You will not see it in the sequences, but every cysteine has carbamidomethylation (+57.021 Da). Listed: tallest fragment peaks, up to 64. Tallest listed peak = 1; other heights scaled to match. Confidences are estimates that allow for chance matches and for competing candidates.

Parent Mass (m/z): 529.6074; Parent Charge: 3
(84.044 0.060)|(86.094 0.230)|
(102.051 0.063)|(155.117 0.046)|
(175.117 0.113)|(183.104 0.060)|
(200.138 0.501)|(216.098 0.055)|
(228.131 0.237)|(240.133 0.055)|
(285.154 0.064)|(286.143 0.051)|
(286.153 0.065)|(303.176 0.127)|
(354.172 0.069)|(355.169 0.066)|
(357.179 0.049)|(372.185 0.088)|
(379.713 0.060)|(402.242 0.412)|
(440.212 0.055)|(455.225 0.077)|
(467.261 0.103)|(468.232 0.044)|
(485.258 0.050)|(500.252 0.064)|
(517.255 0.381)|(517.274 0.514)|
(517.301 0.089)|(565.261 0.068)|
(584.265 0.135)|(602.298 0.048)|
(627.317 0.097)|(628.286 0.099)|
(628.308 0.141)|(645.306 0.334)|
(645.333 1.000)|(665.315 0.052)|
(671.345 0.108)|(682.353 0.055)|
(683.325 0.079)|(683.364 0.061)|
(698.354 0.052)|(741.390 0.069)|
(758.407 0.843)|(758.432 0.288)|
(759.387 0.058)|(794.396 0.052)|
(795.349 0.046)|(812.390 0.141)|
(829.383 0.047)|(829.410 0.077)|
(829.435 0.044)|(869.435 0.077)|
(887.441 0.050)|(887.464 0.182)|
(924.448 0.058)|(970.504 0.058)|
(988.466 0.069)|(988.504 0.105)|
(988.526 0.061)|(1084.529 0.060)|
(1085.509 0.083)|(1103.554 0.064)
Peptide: NLGSINTELQDVQR (99%)
Modifications: none
Precursor error: -3.5 ppm
Intensity explained: 68%
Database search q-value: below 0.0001
From protein: Vesicle-trafficking protein SEC22b (SEC22B, O75396)
Protein positions: 134-147
Organism: Homo sapiens
Neutral mass: 1585.800 Da
Ion assignments:
175.117,y1
303.176,y2
402.242,y3
517.274,y4
645.333,y5
758.407,y6
379.713,y6++
887.464,y7
988.504,y8
228.131,b2
285.154,b3
372.185,b4
829.410,b8
286.153,y2-NH3
500.252,y4-NH3
627.317,y5-H2O
628.308,y5-NH3
741.390,y6-NH3
869.435,y7-H2O
970.504,y8-H2O
1084.529,y9-H2O
1085.509,y9-NH3
671.345,y12-H2O++
354.172,b4-H2O
467.261,b5-H2O
682.353,b7-H2O
683.325,b7-NH3
812.390,b8-NH3
200.138,a2
216.098,int NT
84.044,Imm-E-H2O
86.094,Imm-L/I

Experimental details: The sample analysed here came from Homo sapiens. Proteolysis: trypsin. Which instrument? TripleTOF 5600.